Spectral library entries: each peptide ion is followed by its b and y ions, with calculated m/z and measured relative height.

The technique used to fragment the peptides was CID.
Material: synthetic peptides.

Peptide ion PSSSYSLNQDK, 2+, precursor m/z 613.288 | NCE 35
185.092 8 = b2
262.140 8 = y2
272.124 5 = b3
309.166 1 = y5(2+)
359.156 7 = b4
390.198 7 = y3
434.214 3 = y7(2+)
477.730 2 = y8(2+)
504.241 51 = y4
521.246 2 = y9(2+)
522.219 15 = b5
564.762 5 = y10(2+)
617.325 2 = y5
704.357 100 = y6
722.336 7 = b7
836.378 4 = b8
867.421 48 = y7
954.453 33 = y8
964.437 5 = b9
1041.485 89 = y9
1079.464 19 = b10
1128.517 40 = y10

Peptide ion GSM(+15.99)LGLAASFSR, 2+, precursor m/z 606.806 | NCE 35
175.119 1 = y1
262.151 10 = y2
292.096 14 = b3
319.666 1 = y6(2+)
376.208 1 = y7(2+)
405.180 15 = b4
409.219 30 = y3
461.261 1 = y9(2+)
462.202 13 = b5
496.251 67 = y4
534.779 27 = y10(2+)
567.289 88 = y5
575.286 49 = b6
578.295 3 = y11(2+)
638.326 100 = y6
646.323 41 = b7
717.360 41 = b8
751.410 35 = y7
804.392 20 = b9
808.431 80 = y8
921.515 25 = y9
951.460 6 = b10
1038.492 5 = b11
1068.551 1 = y10

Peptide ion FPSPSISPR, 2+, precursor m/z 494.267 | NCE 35
175.119 2 = y1
236.648 1 = y4(2+)
245.128 30 = b2
272.172 5 = y2
280.164 2 = y5(2+)
328.690 45 = y6(2+)
332.160 35 = b3
359.204 23 = y3
372.206 45 = y7(2+)
420.732 91 = y8(2+)
429.213 1 = b4
472.288 16 = y4
516.245 1 = b5
559.320 20 = y5
629.329 5 = b6
656.373 100 = y6
716.361 1 = b7
743.405 86 = y7
813.414 1 = b8
840.457 7 = y8

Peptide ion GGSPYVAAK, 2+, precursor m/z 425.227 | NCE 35
147.113 2 = y1
202.082 14 = b3
218.150 5 = y2
276.163 1 = y5(2+)
289.187 3 = y3
299.135 2 = b4
324.689 29 = y6(2+)
368.205 42 = y7(2+)
388.255 12 = y4
462.198 100 = b5
551.319 2 = y5
561.267 2 = b6
632.304 77 = b7
648.372 40 = y6
703.341 5 = b8
735.404 3 = y7

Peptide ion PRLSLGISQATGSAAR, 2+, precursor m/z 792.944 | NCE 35
246.156 1 = y2
254.161 16 = b2
317.193 4 = y3
367.245 7 = b3
381.199 3 = y8(2+)
404.225 2 = y4
454.277 12 = b4
461.247 15 = y5
481.257 6 = y10(2+)
512.301 7 = b10(2+)
562.294 15 = y6
566.309 4 = y12(2+)
567.361 9 = b5
591.336 11 = b12(2+)
624.383 14 = b6
633.331 26 = y7
634.852 8 = b13(2+)
666.367 6 = y14(2+)
670.370 20 = b14(2+)
737.467 35 = b7
744.418 39 = y15(2+)
761.390 100 = y8
824.499 10 = b8
848.422 58 = y9
952.557 15 = b9
961.506 29 = y10
1018.528 88 = y11
1023.595 26 = b10
1124.642 12 = b11
1131.612 33 = y12
1181.664 8 = b12
1218.644 43 = y13
1268.696 3 = b13
1331.728 70 = y14
1339.733 17 = b14
1410.770 50 = b15
1487.829 1 = y15

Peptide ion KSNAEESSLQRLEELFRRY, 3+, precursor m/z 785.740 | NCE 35
321.180 2 = y4(2+)
330.153 2 = b6(2+)
330.177 2 = b3
338.182 8 = y2
377.722 13 = y5(2+)
401.214 4 = b4
417.185 2 = b8(2+)
442.243 23 = y6(2+)
494.283 4 = y3
530.257 10 = b5
563.306 8 = y8(2+)
615.807 10 = b11(2+)
641.352 13 = y4
641.357 13 = y9(2+)
659.299 11 = b6
672.349 16 = b12(2+)
705.386 44 = y10(2+)
746.332 15 = b7
754.436 22 = y5
761.928 17 = y11(2+)
801.392 14 = b14(2+)
805.444 7 = y12(2+)
833.364 4 = b8
848.960 57 = y13(2+)
857.934 9 = b15(2+)
883.478 19 = y6
913.481 44 = y14(2+)
931.468 13 = b16(2+)
946.448 9 = b9
978.003 19 = y15(2+)
1009.519 30 = b17(2+)
1012.521 5 = y7
1013.521 37 = y16(2+)
1070.543 48 = y17(2+)
1074.506 5 = b10
1087.569 17 = b18(2+)
1114.059 100 = y18(2+)
1125.605 4 = y8
1230.607 3 = b11
1281.706 1 = y9
1343.691 2 = b12
1409.765 1 = y10
1472.734 7 = b13
1601.777 3 = b14
1696.913 1 = y13
1714.861 1 = b15
1861.929 1 = b16

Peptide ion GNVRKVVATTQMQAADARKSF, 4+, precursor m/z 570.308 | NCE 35
166.086 6 = y1
172.072 1 = b2
179.776 1 = y4(3+)
185.784 1 = b5(3+)
191.110 1 = y3(2+)
214.124 1 = b4(2+)
218.806 1 = b6(3+)
251.829 1 = b7(3+)
253.118 5 = y2
269.161 2 = y4(2+)
271.140 2 = b3
278.172 5 = b5(2+)
289.156 1 = y8(3+)
304.679 46 = y5(2+)
309.191 1 = b9(3+)
327.706 13 = b6(2+)
342.873 1 = b10(3+)
362.193 4 = y6(2+)
375.522 1 = y10(3+)
377.240 14 = b7(2+)
381.213 4 = y3
385.560 2 = b11(3+)
397.711 8 = y7(2+)
412.759 14 = b8(2+)
427.241 5 = b4
429.240 7 = b12(3+)
433.230 16 = y8(2+)
451.891 8 = y12(3+)
463.283 5 = b9(2+)
495.605 12 = b14(3+)
497.259 17 = y9(2+)
509.252 18 = y14(3+)
513.806 18 = b10(2+)
519.284 11 = b15(3+)
537.314 10 = y4
542.275 19 = y15(3+)
555.336 58 = b5
557.626 20 = b16(3+)
562.779 19 = y10(2+)
575.298 1 = y16(3+)
577.836 26 = b11(2+)
581.305 5 = b17(3+)
608.352 24 = y5
617.996 17 = y17(3+)
626.809 29 = y11(2+)
633.339 11 = b18(3+)
643.356 24 = b12(2+)
654.405 24 = b6
670.030 15 = y18(3+)
676.037 21 = b19(3+)
677.333 61 = y12(2+)
703.053 9 = y19(3+)
705.048 32 = b20(3+)
707.385 33 = b13(2+)
723.378 42 = y6
727.856 53 = y13(2+)
742.904 14 = b14(2+)
753.473 14 = b7
763.375 100 = y14(2+)
778.422 5 = b15(2+)
794.416 24 = y7
812.909 33 = y15(2+)
824.510 11 = b8
835.936 41 = b16(2+)
862.443 6 = y16(2+)
865.453 22 = y8
871.454 1 = b17(2+)
925.558 3 = b9
926.491 3 = y17(2+)
949.505 1 = b18(2+)
993.511 5 = y9
1026.605 1 = b10
1054.076 1 = y19(2+)
1111.097 1 = y20(2+)
1124.552 3 = y10
1154.664 1 = b11
1252.610 1 = y11
1285.704 1 = b12